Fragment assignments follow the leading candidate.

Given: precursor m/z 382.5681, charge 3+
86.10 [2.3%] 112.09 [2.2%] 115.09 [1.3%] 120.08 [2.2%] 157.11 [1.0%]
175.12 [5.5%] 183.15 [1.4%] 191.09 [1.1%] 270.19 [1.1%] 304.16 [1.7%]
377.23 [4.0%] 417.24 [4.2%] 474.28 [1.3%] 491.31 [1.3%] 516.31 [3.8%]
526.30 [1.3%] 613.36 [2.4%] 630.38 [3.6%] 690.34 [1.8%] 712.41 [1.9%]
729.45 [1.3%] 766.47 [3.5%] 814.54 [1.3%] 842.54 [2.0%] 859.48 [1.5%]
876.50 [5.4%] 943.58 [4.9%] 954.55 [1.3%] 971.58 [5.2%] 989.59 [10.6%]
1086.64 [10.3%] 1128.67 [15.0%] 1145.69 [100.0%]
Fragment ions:
175.12 → y1+
304.16 → y2+
417.24 → y3+
516.31 → y4+
876.50 → y7+
989.59 → y8+
270.19 → b2+
474.28 → b4+
630.38 → b5+
729.45 → b6+
842.54 → b7+
971.58 → b8+
157.11 → y1-H2O+
859.48 → y7-NH3+
613.36 → b5-NH3+
954.55 → b8-NH3+
814.54 → a7+
943.58 → a8+
1145.69 → precursor+
86.10 → immonium L/I
112.09 → immonium R-NH3
120.08 → immonium F
Match: RLFGRVLER
Conf.: 0.99
Molecular formula: C51H88N18O12; Matched intensity: 79%; Residues whose order the peaks leave open: F3-G4

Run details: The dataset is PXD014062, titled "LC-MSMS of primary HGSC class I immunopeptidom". Species: Homo sapiens. Conditions of this sample: material: ovarian tumor tissue; clinical group: high-grade serous ovarian carcinoma; extract: MHC class I immunoprecipitated peptides (W6/32). Take into account that no protease digestion was applied to these peptides. Measured on Q Exactive HF.